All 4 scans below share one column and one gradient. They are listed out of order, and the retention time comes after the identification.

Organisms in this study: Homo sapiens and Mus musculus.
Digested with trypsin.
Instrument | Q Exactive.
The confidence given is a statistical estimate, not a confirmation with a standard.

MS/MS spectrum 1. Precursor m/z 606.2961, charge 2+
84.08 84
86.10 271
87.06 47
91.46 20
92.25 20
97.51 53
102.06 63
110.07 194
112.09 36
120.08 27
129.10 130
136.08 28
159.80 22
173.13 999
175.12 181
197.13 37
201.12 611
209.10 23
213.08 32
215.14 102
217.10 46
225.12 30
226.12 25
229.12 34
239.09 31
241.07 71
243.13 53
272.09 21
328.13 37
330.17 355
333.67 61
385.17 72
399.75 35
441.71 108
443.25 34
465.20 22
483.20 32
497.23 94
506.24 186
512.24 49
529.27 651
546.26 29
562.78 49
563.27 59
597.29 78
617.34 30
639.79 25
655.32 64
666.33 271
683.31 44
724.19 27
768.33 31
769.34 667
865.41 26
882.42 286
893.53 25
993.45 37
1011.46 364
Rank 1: SLEICHPQER
Confidence in the match: 99%
Assigned peaks: immonium L/I 86.10, immonium E 102.06, immonium H 110.07, immonium R-NH3 112.09, a2+ 173.13, y1+ 175.12, b2+ 201.12, internal CH-CO 213.08, internal LE-CO 215.14, internal IC 217.10, internal LE-H2O 225.12, internal PQ 226.12, internal CH 241.07, internal LE 243.13, b3+ 330.17, y5++ 333.67, y6++ 385.17, y7++ 441.71, b4+ 443.25, internal EICH 483.20, y8-H2O++ 497.23, y8++ 506.24, y4-NH3+ 512.24, y4+ 529.27, b5+ 546.26, y9++ 562.78, precursor-H2O++ 597.29, a6+ 655.32, y5+ 666.33, b6+ 683.31, y6+ 769.34, y7+ 882.42, y8-H2O+ 993.45, y8+ 1011.46
Recorded at 52.4 min

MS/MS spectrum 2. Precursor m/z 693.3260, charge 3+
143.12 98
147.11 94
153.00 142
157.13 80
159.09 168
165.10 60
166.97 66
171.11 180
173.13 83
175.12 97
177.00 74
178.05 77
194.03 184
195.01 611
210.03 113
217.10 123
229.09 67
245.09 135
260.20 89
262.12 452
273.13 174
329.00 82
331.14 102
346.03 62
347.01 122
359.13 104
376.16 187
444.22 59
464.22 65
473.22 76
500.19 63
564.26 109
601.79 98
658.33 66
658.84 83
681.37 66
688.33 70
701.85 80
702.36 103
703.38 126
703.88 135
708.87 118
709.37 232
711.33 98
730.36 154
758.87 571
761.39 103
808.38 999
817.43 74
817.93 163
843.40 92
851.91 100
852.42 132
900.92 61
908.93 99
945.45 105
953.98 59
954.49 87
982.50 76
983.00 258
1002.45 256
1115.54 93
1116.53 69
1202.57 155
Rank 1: FNNWGGSLSLGHPFGATGCR
Confidence in the match: 99%
Assigned peaks: internal LG-CO 143.12, immonium W 159.09, internal LG 171.11, y1+ 175.12, internal NN 229.09, b2-NH3+ 245.09, b2+ 262.12, b3-NH3+ 359.13, b3+ 376.16, y9-H2O++ 464.22, y9++ 473.22, y6+ 564.26, y12++ 601.79, y13++ 658.33, y13++ 13C 658.84, y14++ 701.85, y14++ 13C 702.36, y7+ 711.33, y15++ 730.36, y16++ 758.87, y8+ 808.38, y17-NH3++ 843.40, y17++ 851.91, y17++ 13C 852.42, b18++ 900.92, y18++ 908.93, y9+ 945.45, y10+ 1002.45, y11+ 1115.54, y12+ 1202.57
Recorded at 119.4 min

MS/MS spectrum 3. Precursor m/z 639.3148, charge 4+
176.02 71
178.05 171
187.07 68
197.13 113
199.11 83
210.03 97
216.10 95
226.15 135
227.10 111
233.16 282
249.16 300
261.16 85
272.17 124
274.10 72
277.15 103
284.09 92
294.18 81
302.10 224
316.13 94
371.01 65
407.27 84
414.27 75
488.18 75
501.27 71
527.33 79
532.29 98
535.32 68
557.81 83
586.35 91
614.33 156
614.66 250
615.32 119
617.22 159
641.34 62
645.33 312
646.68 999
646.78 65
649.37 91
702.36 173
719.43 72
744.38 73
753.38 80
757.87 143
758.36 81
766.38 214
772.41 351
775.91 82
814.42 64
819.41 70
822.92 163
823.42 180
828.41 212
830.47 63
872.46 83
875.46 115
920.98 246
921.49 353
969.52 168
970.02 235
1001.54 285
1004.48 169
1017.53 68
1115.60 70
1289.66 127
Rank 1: DGEWEPPVIQNPEYKGEWKPR
Confidence in the match: 99%
Assigned peaks: internal GE 187.07, internal PV 197.13, internal EP-CO 199.11, internal KP 226.15, internal EP 227.10, y2+ 272.17, a3+ 274.10, b3-H2O+ 284.09, internal PPV 294.18, b3+ 302.10, internal EW 316.13, internal PPVI 407.27, b4+ 488.18, y8++ 532.29, internal PPVIQ 535.32, y4+ 586.35, y15+++ 614.33, y15+++ 13C 614.66, b5+ 617.22, y10++ 645.33, y16+++ 646.68, internal PPVIQN 649.37, y11++ 702.36, y12-NH3++ 757.87, y12++ 766.38, y6+ 772.41, y13-NH3++ 814.42, y13++ 822.92, y13++ 13C 823.42, y14++ 872.46, y15++ 920.98, y15++ 13C 921.49, y16++ 969.52, y16++ 13C 970.02, y10+ 1289.66
Recorded at 109.5 min

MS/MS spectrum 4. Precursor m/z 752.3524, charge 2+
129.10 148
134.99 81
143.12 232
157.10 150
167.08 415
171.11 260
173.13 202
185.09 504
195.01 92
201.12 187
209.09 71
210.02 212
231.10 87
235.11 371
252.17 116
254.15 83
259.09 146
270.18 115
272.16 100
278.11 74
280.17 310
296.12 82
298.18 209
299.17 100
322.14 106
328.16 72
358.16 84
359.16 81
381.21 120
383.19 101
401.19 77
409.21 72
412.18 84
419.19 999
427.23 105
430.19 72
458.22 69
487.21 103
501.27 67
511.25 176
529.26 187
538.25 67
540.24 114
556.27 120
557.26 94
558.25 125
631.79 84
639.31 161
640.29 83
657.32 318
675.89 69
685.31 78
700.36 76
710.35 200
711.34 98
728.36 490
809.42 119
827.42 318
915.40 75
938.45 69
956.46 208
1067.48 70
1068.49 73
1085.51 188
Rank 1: AVTEGAQAVEEPSIC
Confidence in the match: 99%
Assigned peaks: a2+ 143.12, internal PS-CO 157.10, internal PS-H2O 167.08, b2+ 171.11, internal VT-CO 173.13, internal PS 185.09, internal VT 201.12, internal TE 231.10, y2+ 235.11, b3-H2O+ 254.15, internal EE 259.09, b3+ 272.16, internal PSI-H2O 280.17, internal PSI 298.18, internal QAV 299.17, y3+ 322.14, internal GAQA 328.16, internal VEE 358.16, internal TEGA 359.16, b4-H2O+ 383.19, y4+ 419.19, b5+ 458.22, a6+ 501.27, b6-H2O+ 511.25, b6+ 529.26, b7-H2O+ 639.31, b7-NH3+ 640.29, b7+ 657.32, a8+ 700.36, b8-H2O+ 710.35, b8+ 728.36, b9-H2O+ 809.42, b9+ 827.42, b10-H2O+ 938.45, b10+ 956.46, b11-NH3+ 1068.49, b11+ 1085.51
Recorded at 98.0 min